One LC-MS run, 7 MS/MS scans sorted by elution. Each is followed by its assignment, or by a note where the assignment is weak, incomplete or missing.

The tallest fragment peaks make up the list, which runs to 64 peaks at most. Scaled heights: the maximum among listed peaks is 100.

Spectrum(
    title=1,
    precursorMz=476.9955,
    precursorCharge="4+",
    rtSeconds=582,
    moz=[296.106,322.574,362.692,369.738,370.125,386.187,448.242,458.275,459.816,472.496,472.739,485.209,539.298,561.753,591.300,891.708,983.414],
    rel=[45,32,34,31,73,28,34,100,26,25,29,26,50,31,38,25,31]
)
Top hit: DGRPIKVEGNDEHPVSR, 60%
Labelled peaks:
362.692 → y(6)^2
458.275 → y(4)
472.496 → precursor-H2O^4
472.739 → precursor-NH3^4
539.298 → b(5)
561.753 → y(10)-NH3^2
591.300 → b(11)^2

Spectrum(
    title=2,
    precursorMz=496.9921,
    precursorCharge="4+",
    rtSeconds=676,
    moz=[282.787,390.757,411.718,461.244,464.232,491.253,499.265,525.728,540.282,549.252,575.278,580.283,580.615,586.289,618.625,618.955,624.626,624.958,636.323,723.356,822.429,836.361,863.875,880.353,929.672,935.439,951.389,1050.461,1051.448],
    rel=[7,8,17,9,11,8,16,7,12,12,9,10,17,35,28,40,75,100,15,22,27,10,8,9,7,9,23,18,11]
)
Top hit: IDNRYDESAVVSHSQHK, 99%
Precursor mass error: -0.3 ppm
Intensity explained: 57%
Backbone bonds with an ion: 8 of 16
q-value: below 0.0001
Species: Myxococcus xanthus
Labelled peaks:
411.718 → y(7)^2
461.244 → y(8)^2
499.265 → b(4)
540.282 → y(10)^2
586.289 → y(15)^3
624.626 → y(16)^3
624.958 → y(16)^3 iso1
636.323 → y(5)
723.356 → y(6)
822.429 → y(7)

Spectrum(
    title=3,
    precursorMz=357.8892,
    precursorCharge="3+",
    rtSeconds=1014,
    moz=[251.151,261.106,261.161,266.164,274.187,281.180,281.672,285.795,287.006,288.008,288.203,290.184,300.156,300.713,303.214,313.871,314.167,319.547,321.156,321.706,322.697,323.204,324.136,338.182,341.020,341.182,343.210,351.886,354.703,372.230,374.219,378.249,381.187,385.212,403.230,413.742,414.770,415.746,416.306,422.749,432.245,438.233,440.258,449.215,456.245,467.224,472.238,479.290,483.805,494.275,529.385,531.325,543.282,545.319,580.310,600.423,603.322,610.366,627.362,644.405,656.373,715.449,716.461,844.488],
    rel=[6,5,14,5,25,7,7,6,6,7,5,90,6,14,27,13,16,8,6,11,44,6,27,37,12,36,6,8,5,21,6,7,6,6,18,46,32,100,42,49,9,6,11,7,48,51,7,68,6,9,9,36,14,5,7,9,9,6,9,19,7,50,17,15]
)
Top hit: DKLDAIIKR, 99%
Precursor mass error: +0.9 ppm
Intensity explained: 18%
Backbone bonds with an ion: 7 of 8
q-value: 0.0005
Species: Myxococcus xanthus
Labelled peaks:
300.713 → y(5)^2
303.214 → y(2)
319.547 → y(8)^3
351.886 → precursor-H2O^3
414.770 → y(7)^2
416.306 → y(3)
472.238 → b(4)
529.385 → y(4)
543.282 → b(5)
600.423 → y(5)
656.373 → b(6)
715.449 → y(6)

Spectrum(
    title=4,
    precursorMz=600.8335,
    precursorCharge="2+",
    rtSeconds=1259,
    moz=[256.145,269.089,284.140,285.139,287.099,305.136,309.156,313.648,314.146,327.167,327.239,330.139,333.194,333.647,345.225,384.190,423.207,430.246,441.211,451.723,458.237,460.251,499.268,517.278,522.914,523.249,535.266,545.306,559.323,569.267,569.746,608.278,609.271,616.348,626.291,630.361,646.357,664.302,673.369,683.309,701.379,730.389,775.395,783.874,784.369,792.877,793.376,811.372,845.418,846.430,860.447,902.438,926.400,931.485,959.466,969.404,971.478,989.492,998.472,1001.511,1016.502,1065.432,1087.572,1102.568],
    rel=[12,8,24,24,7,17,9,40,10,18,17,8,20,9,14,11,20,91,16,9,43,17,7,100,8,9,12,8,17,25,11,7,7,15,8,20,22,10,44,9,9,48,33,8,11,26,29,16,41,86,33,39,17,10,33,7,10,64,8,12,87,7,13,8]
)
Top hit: LAGLAETQLER, 90%
Precursor mass error: +1.2 ppm
Intensity explained: 11%
Backbone bonds with an ion: 5 of 10
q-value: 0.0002
Species: Myxococcus xanthus
Labelled peaks:
545.306 → y(4)
646.357 → y(5)
775.395 → y(6)
846.430 → y(7)
1087.572 → y(10)
Probably co-isolated: M(ox)EDFESSWR (2+), giving y(4) 535.266, y(5) 664.302, y(6) 811.372, y(7) 926.400

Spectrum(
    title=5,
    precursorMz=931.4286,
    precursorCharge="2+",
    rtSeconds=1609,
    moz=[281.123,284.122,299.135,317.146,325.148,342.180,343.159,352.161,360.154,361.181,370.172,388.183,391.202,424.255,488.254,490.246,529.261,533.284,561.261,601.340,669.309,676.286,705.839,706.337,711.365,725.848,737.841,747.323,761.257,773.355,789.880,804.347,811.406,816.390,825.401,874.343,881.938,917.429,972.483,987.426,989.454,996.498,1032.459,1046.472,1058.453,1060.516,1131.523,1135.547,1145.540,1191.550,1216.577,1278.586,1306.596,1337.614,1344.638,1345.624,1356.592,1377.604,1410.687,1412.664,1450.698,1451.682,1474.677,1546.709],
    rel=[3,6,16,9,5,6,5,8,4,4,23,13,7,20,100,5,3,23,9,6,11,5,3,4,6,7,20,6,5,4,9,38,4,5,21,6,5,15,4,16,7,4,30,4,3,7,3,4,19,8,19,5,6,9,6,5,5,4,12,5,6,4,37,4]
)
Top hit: ASGTAPADMAC(cam)DLLPPM(ox)K, 99%
Precursor mass error: +0.4 ppm
Intensity explained: 44%
Backbone bonds with an ion: 9 of 17
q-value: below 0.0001
Species: Myxococcus xanthus
Labelled peaks:
284.122 → int(PAD)
299.135 → b(4)-H2O
317.146 → b(4)
370.172 → b(5)-H2O
388.183 → b(5)
391.202 → y(3)
424.255 → y(4)-CH4SO
488.254 → y(4)
601.340 → y(5)
705.839 → y(13)-CH4SO^2
706.337 → y(13)-CH4SO^2 iso1
737.841 → y(13)^2
773.355 → y(14)^2
1060.516 → y(9)
1191.550 → y(10)
1306.596 → y(11)
1356.592 → b(14)-H2O
1377.604 → y(12)
1474.677 → y(13)

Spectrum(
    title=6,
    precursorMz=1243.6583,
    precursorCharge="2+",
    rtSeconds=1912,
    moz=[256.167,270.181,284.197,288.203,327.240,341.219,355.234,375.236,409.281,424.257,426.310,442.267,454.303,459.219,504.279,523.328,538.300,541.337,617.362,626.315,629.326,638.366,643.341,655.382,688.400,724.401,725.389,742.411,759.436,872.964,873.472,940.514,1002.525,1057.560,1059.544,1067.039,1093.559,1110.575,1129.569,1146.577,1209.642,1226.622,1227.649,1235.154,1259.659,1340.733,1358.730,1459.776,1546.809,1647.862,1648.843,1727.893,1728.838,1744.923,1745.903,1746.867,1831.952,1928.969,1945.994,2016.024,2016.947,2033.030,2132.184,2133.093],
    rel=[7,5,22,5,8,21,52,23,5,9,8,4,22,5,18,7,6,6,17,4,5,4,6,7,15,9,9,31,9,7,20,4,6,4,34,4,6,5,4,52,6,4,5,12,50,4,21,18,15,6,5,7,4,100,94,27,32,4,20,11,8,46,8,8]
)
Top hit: VAIAVSNSPTSTVLSGENAALESIR, 99%
Precursor mass error: -0.1 ppm
Intensity explained: 75%
Backbone bonds with an ion: 21 of 24
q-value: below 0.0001
Species: Myxococcus xanthus
Labelled peaks:
256.167 → int(AIA)
284.197 → b(3)
288.203 → y(2)
327.240 → a(4)
355.234 → b(4)
375.236 → y(3)
426.310 → a(5)
454.303 → b(5)
504.279 → y(4)
523.328 → b(6)-H2O
541.337 → b(6)
617.362 → y(5)
655.382 → b(7)
688.400 → y(6)
724.401 → b(8)-H2O
725.389 → b(8)-NH3
742.411 → b(8)
759.436 → y(7)
872.964 → y(17)^2
873.472 → y(8)
940.514 → b(10)
1002.525 → y(9)
1059.544 → y(10)
1093.559 → y(22)-NH3^2
1110.575 → b(12)-H2O
1146.577 → y(11)
1209.642 → b(13)-H2O
1227.649 → b(13)
1235.154 → precursor-NH3^2
1259.659 → y(12)
1340.733 → b(14)
1358.730 → y(13)
1459.776 → y(14)
1546.809 → y(15)
1647.862 → y(16)
1727.893 → b(18)
1744.923 → y(17)
1831.952 → y(18)
1928.969 → y(19)-NH3
1945.994 → y(19)
2033.030 → y(20)

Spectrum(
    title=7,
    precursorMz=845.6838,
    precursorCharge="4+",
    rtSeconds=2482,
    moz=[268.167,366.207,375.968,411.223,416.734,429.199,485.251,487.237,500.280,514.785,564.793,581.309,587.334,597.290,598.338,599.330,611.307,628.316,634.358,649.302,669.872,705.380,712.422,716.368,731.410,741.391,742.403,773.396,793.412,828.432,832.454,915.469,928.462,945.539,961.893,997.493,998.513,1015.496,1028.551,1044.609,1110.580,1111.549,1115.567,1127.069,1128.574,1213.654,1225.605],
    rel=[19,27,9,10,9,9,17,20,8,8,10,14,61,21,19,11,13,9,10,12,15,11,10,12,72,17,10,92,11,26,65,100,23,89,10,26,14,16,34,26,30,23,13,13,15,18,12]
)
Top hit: AITVDLEGESLPAIEGEPVAC(cam)SLIAAGEPMLAR, 90%
Precursor mass error: +0.3 ppm
Intensity explained: 47%
Backbone bonds with an ion: 11 of 32
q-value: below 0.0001
Species: Myxococcus xanthus
Labelled peaks:
268.167 → b(3)-H2O
411.223 → int(PAIE)
429.199 → int(LEGE)
500.280 → b(5)
514.785 → y(10)^2
587.334 → y(5)
597.290 → int(PAIEGE)
628.316 → int(PVAC(cam)SL)
716.368 → y(6)
742.403 → b(7)
773.396 → y(7)
828.432 → y(16)^2
915.469 → y(9)
928.462 → b(9)
997.493 → b(10)-H2O
1015.496 → b(10)
1028.551 → y(10)
1110.580 → b(11)-H2O
1128.574 → b(11)
Probably co-isolated: LAWNIIETAFSNQVITPGVTTTR (3+), giving b(4) 485.251, b(5) 598.338, y(8) 832.454, y(9) 945.539, y(10) 1044.609

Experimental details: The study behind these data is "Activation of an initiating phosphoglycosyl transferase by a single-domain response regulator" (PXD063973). The sample derives from Myxococcus xanthus DK 1622. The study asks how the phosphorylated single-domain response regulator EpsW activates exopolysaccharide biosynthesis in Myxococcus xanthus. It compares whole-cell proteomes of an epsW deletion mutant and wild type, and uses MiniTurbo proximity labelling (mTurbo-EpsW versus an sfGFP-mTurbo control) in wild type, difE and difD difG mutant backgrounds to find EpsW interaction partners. Enzyme: trypsin. The mass spectrometer used was Orbitrap Exploris 480, with HCD as the fragmentation method.